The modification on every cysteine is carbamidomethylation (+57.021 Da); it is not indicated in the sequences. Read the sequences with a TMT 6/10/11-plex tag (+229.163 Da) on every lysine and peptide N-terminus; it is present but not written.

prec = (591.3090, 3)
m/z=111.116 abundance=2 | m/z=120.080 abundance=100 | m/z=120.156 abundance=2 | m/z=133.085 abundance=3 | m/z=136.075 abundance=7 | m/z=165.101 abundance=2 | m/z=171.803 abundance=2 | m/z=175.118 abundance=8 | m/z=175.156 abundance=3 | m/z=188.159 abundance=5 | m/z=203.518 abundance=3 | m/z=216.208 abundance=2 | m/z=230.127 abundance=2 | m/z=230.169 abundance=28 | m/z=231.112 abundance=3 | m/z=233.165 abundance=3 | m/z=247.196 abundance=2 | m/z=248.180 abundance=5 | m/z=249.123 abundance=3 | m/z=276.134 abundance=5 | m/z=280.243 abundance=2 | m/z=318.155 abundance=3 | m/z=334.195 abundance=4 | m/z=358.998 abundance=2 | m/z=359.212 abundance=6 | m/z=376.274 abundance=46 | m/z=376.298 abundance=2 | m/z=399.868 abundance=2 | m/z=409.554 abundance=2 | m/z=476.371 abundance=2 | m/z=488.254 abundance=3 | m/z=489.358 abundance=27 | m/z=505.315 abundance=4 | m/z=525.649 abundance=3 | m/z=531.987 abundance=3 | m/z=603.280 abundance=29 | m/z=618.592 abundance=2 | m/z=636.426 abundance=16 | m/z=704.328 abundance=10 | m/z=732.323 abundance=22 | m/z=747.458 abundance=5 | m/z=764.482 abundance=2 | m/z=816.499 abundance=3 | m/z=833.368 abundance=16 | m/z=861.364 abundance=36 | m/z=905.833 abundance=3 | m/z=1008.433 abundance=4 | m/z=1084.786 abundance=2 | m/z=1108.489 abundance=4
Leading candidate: EEDEEFQFIK, 99%
Precursor mass error: -1.7 ppm
Bonds covered: 9 of 9
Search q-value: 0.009
Protein match: Microfibrillar-associated protein 1 (MFAP1, P55081)
Protein positions: 55-64
Organism: Homo sapiens
Measured neutral mass: 1770.905 Da
Peak annotations: 120.080 imm(F) | 230.169 tag ion | 276.134 int. FQ | 359.212 b1 | 376.274 y1 | 488.254 b2 | 489.358 y2 | 603.280 b3 | 636.426 y3 | 704.328 a4 | 732.323 b4 | 747.458 y4-NH3 | 764.482 y4 | 833.368 a5 | 861.364 b5 | 1008.433 b6

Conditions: The sample analysed here came from Homo sapiens. The sample: strain: KKU-213; material: biliary tract cancer cells; extract: IMAC phosphopeptide enrichment. Enzyme used for proteolysis: trypsin. The instrument used was Q Exactive.